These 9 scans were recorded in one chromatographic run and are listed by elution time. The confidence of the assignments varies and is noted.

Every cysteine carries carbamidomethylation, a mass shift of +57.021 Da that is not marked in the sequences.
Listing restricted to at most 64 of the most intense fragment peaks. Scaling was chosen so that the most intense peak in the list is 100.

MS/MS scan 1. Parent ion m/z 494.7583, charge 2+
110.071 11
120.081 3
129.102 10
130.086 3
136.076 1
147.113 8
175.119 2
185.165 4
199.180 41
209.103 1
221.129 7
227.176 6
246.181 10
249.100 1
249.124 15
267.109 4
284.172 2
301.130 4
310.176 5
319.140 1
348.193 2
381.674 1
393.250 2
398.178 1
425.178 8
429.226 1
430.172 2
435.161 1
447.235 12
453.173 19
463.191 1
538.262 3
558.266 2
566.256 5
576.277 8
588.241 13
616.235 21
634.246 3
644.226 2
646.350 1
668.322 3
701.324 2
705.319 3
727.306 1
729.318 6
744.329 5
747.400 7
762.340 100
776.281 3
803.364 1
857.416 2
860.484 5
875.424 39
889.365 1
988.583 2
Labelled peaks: 147.113 -> y1 +K, 310.176 -> y2 +Y, 447.235 -> y3 +H, 576.277 -> y4 +E, 705.319 -> y5 +E, 762.340 -> y6 +G, 381.674 -> y6 2+, 875.424 -> y7 +I, 227.176 -> b2 +II, 129.102 -> y1-H2O, 130.086 -> y1-NH3, 429.226 -> y3-H2O, 558.266 -> y4-H2O, 744.329 -> y6-H2O, 857.416 -> y7-H2O, 199.180 -> a2, 249.100 -> int EH-H2O, 267.109 -> int EH, 301.130 -> int HY, 430.172 -> int EHY, 453.173 -> int GEEH, 110.071 -> imm(H), 136.076 -> imm(Y)
Rank 1: IIGEEHYK
Probability: 50%
Other contenders: ILGEEHYK [50%]
These differ only by I and L, which have the same mass.

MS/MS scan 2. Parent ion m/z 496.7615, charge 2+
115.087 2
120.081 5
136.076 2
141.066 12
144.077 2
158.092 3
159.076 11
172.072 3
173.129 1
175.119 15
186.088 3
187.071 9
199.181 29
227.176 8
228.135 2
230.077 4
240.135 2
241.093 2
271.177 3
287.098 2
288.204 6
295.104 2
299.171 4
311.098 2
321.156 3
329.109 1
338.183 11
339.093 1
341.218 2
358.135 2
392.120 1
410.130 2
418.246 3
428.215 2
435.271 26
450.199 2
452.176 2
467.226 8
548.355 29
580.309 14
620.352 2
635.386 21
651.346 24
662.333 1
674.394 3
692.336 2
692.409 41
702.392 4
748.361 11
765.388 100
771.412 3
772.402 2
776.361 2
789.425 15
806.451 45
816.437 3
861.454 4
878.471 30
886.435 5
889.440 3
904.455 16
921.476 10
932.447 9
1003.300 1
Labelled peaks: 175.119 -> y1 +R, 288.204 -> y2 +L, 435.271 -> y3 +F, 548.355 -> y4 +L, 635.386 -> y5 +S, 692.409 -> y6 +G, 806.451 -> y7 +N, 921.476 -> y8 +D, 187.071 -> b2 +AD, 358.135 -> b4 +NG, 158.092 -> y1-NH3, 271.177 -> y2-NH3, 418.246 -> y3-NH3, 674.394 -> y6-H2O, 789.425 -> y7-NH3, 904.455 -> y8-NH3, 159.076 -> a2, 144.077 -> int NG-CO, 172.072 -> int NG, 230.077 -> int DN, 287.098 -> int DNG, 120.081 -> imm(F)
Rank 1: ADNGSLFLR
Probability: 99%
Elemental formula: C43H69N13O14 | Theoretical neutral mass: 991.5087 Da | Intensity explained: 46% | Termini: one end was not made by the enzyme

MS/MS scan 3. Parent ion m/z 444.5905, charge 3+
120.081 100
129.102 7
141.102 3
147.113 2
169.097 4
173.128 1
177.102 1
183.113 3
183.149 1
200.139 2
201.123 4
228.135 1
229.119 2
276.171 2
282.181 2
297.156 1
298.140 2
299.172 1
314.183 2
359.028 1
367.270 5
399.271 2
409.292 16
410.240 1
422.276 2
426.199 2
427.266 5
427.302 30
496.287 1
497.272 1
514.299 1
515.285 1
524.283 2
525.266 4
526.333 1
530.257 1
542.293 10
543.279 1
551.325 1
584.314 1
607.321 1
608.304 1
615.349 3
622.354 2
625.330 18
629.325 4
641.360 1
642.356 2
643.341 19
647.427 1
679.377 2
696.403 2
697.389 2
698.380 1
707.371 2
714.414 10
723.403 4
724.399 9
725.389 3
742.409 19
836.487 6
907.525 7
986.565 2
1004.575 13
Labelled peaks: 147.113 -> y1 +K, 422.276 -> y3 +FK, 622.354 -> y5 +AE, 723.403 -> y6 +T, 836.487 -> y7 +L, 907.525 -> y8 +A, 1004.575 -> y9 +P, 229.119 -> b2 +EV, 129.102 -> y1-H2O, 986.565 -> y9-H2O, 201.123 -> a2, 282.181 -> int PAL, 120.081 -> imm(F)
Rank 1: EVVPALTAEFKK
Probability: 99%
Elemental formula: C62H102N14O18 | Theoretical neutral mass: 1330.7497 Da | Intensity explained: 41% | Termini: one end was not made by the enzyme

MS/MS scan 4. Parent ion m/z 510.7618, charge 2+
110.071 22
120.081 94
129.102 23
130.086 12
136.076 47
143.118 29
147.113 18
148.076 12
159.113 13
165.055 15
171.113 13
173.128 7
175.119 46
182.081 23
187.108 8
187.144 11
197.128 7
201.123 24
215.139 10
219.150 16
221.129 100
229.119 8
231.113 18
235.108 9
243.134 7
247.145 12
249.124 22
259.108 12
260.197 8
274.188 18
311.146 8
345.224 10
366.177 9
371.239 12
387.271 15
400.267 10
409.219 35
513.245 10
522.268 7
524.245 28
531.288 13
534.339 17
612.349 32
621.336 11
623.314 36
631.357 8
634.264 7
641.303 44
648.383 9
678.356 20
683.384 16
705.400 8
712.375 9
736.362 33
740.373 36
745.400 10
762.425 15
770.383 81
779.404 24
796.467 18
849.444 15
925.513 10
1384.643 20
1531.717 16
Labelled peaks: 182.081 -> y1 +Y, 229.119 -> b2 +LD, 366.177 -> b3 +H, 513.245 -> b4 +F, 641.303 -> b5 +Q, 740.373 -> b6 +V, 201.123 -> a2, 712.375 -> a6, 110.071 -> imm(H), 120.081 -> imm(F), 136.076 -> imm(Y)
Rank 1: LDHFQVVY
Probability: 90%
Elemental formula: C49H69N11O13 | Theoretical neutral mass: 1019.5076 Da | Intensity explained: 25% | Termini: one end was not made by the enzyme

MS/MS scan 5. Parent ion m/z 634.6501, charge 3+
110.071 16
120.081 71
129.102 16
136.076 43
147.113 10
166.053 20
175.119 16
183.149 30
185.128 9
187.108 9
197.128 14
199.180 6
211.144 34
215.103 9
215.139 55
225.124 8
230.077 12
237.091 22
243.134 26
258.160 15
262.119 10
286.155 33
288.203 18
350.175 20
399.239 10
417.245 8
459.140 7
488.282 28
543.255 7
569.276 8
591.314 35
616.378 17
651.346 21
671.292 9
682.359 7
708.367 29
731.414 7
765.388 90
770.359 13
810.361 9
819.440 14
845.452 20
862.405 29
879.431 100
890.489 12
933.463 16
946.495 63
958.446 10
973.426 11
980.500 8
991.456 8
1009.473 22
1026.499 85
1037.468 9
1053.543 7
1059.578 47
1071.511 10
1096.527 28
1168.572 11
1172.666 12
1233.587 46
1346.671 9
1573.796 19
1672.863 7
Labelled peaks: 175.119 -> y1 +R, 288.203 -> y2 +L, 933.463 -> y8, 1096.527 -> y9 +Y, 1233.587 -> y10 +H, 1346.671 -> y11 +I, 1573.796 -> y13 +IN, 1672.863 -> y14 +V, 230.077 -> b2 +ND, 651.346 -> b6-H2O, 110.071 -> imm(H), 136.076 -> imm(Y)
Rank 1: NDVINIHYNESDLSLR
Probability: 99%
Elemental formula: C81H128N24O29 | Theoretical neutral mass: 1900.9279 Da | Intensity explained: 18% | Termini: one end was not made by the enzyme

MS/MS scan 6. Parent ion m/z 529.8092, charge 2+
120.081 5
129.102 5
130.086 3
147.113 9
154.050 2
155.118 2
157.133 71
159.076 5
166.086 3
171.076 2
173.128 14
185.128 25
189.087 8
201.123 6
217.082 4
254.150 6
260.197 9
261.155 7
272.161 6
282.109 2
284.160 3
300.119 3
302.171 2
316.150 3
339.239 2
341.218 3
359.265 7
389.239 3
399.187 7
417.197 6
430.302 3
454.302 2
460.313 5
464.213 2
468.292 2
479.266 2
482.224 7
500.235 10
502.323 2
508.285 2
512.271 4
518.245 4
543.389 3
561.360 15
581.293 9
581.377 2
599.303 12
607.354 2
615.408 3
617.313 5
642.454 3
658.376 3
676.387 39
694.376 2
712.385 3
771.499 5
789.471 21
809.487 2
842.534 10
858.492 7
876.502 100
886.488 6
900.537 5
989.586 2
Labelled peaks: 147.113 -> y1 +K, 359.265 -> y3 +LV, 430.302 -> y4 +A, 543.389 -> y5 +I, 642.454 -> y6 +V, 771.499 -> y7 +E, 900.537 -> y8 +E, 159.076 -> b2 +SA, 129.102 -> y1-H2O, 130.086 -> y1-NH3
Rank 1: SAEEVIALVK
Probability: 90%
Elemental formula: C47H83N11O16 | Theoretical neutral mass: 1057.6019 Da | Intensity explained: 9% | Termini: one end was not made by the enzyme

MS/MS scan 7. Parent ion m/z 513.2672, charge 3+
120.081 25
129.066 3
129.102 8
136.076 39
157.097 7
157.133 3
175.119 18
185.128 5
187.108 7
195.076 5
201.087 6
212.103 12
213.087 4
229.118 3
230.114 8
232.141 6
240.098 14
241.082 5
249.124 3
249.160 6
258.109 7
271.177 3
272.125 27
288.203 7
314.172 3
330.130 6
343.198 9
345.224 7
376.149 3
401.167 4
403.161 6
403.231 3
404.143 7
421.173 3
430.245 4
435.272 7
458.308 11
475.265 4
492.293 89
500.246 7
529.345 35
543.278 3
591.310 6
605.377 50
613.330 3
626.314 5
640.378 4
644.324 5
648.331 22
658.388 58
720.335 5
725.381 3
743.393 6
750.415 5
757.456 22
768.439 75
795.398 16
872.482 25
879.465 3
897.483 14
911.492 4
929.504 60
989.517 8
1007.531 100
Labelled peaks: 175.119 -> y1 +R, 403.231 -> y3 +LD, 591.310 -> y5 +ST, 648.331 -> y6 +G, 795.398 -> y7 +F, 543.278 -> b5, 644.324 -> b6 +T, 743.393 -> b7 +V, 626.314 -> b6-H2O, 725.381 -> b7-H2O, 120.081 -> imm(F)
Rank 1: KAN(deam)IDTVFGSTLDR
Probability: 85%
Elemental formula: C66H108N18O24 | Theoretical neutral mass: 1536.7784 Da | Intensity explained: 12%

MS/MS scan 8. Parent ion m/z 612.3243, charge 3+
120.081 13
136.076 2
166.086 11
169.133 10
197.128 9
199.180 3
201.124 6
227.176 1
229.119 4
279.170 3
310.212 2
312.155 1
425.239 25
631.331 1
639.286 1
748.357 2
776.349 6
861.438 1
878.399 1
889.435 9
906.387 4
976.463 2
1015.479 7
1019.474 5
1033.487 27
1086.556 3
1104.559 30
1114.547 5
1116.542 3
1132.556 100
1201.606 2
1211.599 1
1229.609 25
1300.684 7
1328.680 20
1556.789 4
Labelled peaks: 166.086 -> y1 +F, 279.170 -> y2 +L, 861.438 -> y15 2+, 227.176 -> b2 +LL, 639.286 -> b5 +CDH, 776.349 -> b6 +H, 889.435 -> b7 +I, 976.463 -> b8 +S, 1033.487 -> b9 +G, 1132.556 -> b10 +V, 1229.609 -> b11 +P, 1328.680 -> b12 +V, 1556.789 -> b14 +ID, 1015.479 -> b9-H2O, 1114.547 -> b10-H2O, 1211.599 -> b11-H2O, 199.180 -> a2, 748.357 -> a6, 1104.559 -> a10, 1201.606 -> a11, 1300.684 -> a12, 169.133 -> int VP-CO, 197.128 -> int VP, 201.124 -> int IS, 229.119 -> int ID, 310.212 -> int PVI, 425.239 -> int PVID, 120.081 -> imm(F)
Rank 1: LLCDHHISGVPVIDLF
Probability: 99%
Elemental formula: C84H131N21O23S | Theoretical neutral mass: 1833.9447 Da | Intensity explained: 94% | Termini: one end was not made by the enzyme

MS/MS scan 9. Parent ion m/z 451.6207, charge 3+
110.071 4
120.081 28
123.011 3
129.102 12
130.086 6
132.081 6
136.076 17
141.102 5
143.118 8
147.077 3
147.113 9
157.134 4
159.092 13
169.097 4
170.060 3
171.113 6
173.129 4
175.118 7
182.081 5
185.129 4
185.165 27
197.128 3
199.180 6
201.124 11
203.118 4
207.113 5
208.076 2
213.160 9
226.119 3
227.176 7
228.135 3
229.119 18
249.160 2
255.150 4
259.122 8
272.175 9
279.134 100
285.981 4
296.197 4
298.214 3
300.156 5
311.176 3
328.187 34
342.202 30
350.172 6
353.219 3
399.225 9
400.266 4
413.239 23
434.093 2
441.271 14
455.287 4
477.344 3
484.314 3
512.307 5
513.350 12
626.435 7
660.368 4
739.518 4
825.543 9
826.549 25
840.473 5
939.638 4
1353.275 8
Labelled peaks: 175.118 -> y1 +R, 272.175 -> y2 +P, 400.266 -> y3 +K, 513.350 -> y4 +L, 626.435 -> y5 +L, 739.518 -> y6 +L, 826.549 -> y7 +S, 939.638 -> y8 +L, 228.135 -> b3 +GGL, 159.092 -> imm(W)
Rank 1: GGLWLSLLLKPR
Probability: 90%
Elemental formula: C65H109N17O14 | Theoretical neutral mass: 1351.8340 Da | Intensity explained: 14% | Termini: one end was not made by the enzyme

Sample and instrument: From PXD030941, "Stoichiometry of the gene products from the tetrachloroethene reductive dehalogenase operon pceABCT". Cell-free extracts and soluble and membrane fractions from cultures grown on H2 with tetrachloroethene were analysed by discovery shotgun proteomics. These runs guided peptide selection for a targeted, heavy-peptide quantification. Proteolytic enzyme: trypsin. These spectra were measured on Orbitrap Exploris 480.